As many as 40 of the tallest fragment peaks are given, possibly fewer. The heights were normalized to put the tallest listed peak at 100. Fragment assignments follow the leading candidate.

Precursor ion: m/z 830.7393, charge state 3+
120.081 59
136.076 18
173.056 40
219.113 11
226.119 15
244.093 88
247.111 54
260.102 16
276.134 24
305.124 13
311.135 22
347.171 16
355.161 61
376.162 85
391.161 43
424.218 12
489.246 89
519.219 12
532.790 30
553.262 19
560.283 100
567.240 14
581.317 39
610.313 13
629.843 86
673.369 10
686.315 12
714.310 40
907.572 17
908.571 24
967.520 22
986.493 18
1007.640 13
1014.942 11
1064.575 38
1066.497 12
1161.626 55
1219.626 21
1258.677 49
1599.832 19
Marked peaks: 967.520 [y8], 1064.575 [y9], 532.790 [y9(2+)], 1161.626 [y10], 581.317 [y10(2+)], 1258.677 [y11], 629.843 [y11(2+)], 986.493 [y17(2+)], 173.056 [b1], 244.093 [b2], 391.161 [b3], 519.219 [b4], 219.113 [int. AF], 226.119 [int. QP], 276.134 [int. FQ], 347.171 [int. AFQ], 355.161 [int. PQE], 567.240 [int. PQEPD], 714.310 [int. PQEPDF], 120.081 [imm. F]
First choice: [+43.0058]-EAFQPQEPDFPPPPPDLEQLR
How sure: probable, 90%
Molecular formula: C113H164N28O36
Theoretical neutral mass: 2489.1863 Da
Explained intensity: 57%
Backbone bonds with an ion: 8 of 20
Organism: Homo sapiens
Precursor neutral mass: 2489.196 Da
Residues whose order the peaks leave open: P5-F10, P14-R21

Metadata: Taxonomy: Homo sapiens. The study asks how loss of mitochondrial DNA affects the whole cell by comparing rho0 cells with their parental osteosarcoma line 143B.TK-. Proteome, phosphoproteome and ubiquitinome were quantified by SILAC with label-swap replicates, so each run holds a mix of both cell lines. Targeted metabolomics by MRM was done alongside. Sample details: material: cells; strain: 143B.TK- and its rho0 derivative (mixed); method: SILAC labelling, Q Exactive; silac mix: rho0 cells versus parental 143B.TK- cells. Digestion: trypsin. For these spectra the fragmentation method was HCD.